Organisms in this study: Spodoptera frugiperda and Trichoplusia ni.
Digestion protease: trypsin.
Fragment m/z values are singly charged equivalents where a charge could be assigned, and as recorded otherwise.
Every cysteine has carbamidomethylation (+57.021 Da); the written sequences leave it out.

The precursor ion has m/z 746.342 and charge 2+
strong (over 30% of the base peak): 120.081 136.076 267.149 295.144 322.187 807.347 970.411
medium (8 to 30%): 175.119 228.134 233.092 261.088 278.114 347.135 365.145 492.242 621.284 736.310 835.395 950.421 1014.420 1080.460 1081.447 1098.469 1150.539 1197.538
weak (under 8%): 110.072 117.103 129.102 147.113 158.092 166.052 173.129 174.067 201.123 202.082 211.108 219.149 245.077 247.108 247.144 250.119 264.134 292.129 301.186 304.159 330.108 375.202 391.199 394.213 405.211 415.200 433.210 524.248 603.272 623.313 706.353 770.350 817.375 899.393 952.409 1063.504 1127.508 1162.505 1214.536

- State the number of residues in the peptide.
  12 residues.

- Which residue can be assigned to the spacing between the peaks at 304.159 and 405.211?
  Delta = 101.052; match: threonine (T) (residue mass 101.048).

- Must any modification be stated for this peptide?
  Negative.

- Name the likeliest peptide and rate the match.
  FFVQYADESTER (0.99)

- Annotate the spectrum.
  120.081: imm. F; 136.076: imm. Y; 158.092: y1-NH3; 175.119: y1; 219.149: FV-CO internal; 228.134: VQ internal; 245.077: DE internal; 247.144: FV internal; 264.134: QY-CO internal; 267.149: a2; 292.129: QY internal; 295.144: b2; 304.159: y2; 375.202: FVQ internal; 391.199: VQY internal; 394.213: b3; 405.211: y3; 492.242: y4; 603.272: y5-H2O; 621.284: y5; 736.310: y6; 807.347: y7; 952.409: y8-H2O; 970.411: y8; 1080.460: y9-H2O; 1081.447: y9-NH3; 1098.469: y9; 1197.538: y10

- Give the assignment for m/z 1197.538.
  The ion at m/z 1197.538 is y10, corresponding to the last 10 residues (VQYADESTER), charge 1+.

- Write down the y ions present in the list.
  y1, y2, y3, y4, y5, y6, y7, y8, y9 and y10.

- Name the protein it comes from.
  Probable ATP-dependent RNA helicase spindle-E (LOC118275626, A0A9R0DEC3, Spodoptera frugiperda), residues 918 to 929.

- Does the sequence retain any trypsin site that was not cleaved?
  No missed cleavages.